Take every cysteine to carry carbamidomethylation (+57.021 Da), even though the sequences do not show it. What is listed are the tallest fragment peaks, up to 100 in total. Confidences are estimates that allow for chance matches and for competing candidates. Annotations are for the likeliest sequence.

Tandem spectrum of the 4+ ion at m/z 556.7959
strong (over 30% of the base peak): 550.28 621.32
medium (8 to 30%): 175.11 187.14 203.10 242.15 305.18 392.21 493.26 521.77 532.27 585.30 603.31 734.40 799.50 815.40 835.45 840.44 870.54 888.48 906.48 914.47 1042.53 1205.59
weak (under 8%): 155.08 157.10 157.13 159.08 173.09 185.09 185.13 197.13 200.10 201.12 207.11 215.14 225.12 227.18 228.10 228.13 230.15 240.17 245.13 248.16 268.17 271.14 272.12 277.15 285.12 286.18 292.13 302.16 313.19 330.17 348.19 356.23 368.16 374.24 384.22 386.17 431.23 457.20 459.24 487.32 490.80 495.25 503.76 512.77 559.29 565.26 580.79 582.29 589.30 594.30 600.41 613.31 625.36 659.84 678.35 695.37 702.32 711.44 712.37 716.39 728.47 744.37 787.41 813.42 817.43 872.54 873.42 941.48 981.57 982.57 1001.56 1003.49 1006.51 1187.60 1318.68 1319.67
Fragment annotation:
  248.16 y2+
  305.18 y3+
  392.21 y4+
  493.26 y5+
  550.28 y6+
  621.32 y7+
  734.40 y8+
  835.45 y9+
  906.48 y10+
  203.10 b2+
  565.26 b5+
  702.32 b6+
  815.40 b7+
  914.47 b8+
  1042.53 b9+
  521.77 b9++
  1205.59 b10+
  603.31 b10++
  1318.68 b11+
  659.84 b11++
  230.15 y2-H2O+
  532.27 y6-H2O+
  302.16 y7-H2O++
  716.39 y8-H2O+
  817.43 y9-H2O+
  888.48 y10-H2O+
  1001.56 y11-H2O+
  185.09 b2-H2O+
  272.12 b3-H2O+
  512.77 b9-H2O++
  594.30 b10-H2O++
  175.11 a2+
  787.41 a7+
  155.08 AT-H2O internal
  157.13 LA-CO internal
  159.08 GT internal
  173.09 AT internal
  185.13 LA internal
  187.14 TI-CO internal
  197.13 TI-H2O internal
  215.14 TI internal
  228.13 VQ internal
  242.15 IAG internal
  268.17 LAT-H2O internal
  277.15 YL internal
  286.18 LAT internal
  292.13 QY internal
  348.19 YLA internal
Rank 1: TTSFQHLVQYLATIAGTSGTK (99%)
Elemental formula: C99H158N26O32 | Bond coverage: 16 of 20 | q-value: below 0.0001 | Observed mass: 2223.154 Da

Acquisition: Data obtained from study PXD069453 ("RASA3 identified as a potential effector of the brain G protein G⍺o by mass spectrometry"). Taxon: Mus musculus. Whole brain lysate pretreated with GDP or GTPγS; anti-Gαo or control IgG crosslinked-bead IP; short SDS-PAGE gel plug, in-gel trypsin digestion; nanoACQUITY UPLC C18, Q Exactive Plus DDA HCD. Sample details: material: whole brain lysate immunoprecipitate; treatment: anti-Gαo IP, GTPγS; dose: 100 µM nucleotide; extract: gel plug in-gel tryptic digest. Cleaved with trypsin. MS instrument: Q Exactive Plus.